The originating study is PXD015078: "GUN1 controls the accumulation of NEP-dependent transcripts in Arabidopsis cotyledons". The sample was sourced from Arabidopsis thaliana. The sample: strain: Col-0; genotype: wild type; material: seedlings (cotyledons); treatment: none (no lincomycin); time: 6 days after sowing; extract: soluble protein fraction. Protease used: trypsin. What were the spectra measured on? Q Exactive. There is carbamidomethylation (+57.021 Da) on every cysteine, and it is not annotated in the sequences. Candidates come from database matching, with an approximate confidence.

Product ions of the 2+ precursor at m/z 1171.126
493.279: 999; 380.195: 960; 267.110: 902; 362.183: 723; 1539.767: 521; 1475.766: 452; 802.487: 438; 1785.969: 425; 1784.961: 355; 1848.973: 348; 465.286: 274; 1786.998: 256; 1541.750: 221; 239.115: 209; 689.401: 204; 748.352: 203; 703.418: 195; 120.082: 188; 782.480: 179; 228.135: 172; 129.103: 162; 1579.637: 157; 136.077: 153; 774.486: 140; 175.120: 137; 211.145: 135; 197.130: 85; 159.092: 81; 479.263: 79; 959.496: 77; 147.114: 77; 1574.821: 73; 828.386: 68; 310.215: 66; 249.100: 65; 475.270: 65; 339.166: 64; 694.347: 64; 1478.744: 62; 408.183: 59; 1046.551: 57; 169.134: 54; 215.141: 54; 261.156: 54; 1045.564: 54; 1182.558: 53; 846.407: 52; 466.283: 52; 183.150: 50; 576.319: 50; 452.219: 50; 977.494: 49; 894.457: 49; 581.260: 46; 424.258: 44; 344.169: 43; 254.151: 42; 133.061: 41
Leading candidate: HELLPLVPLFCQSLLEM[Oxidation]GTK [99%]
Chemical formula: C106H173N25O30S2; Explained intensity: 74%; Precursor neutral mass: 2340.237 Da; Residues the ladder does not order: H1-E2, P5-L6, P8-F10, C11-Q12, S13-L14, M17-T19
Assignments:
493.279	b4
380.195	b3
267.110	b2
362.183	b3-H2O
1539.767	y13
1475.766	y13-CH4SO
802.487	b7
1785.969	y16-CH4SO 13C
1784.961	y16-CH4SO
1848.973	y16
465.286	a4
239.115	a2
703.418	b6
120.082	imm(F)
129.103	y1-H2O
774.486	a7
211.145	int. LP
197.130	int. VP
147.114	y1
310.215	int. PLV
249.100	b2-H2O
475.270	b4-H2O
694.347	y6
169.134	int. VP-CO
1182.558	y10
183.150	int. LP-CO
452.219	y4
894.457	y8
581.260	y5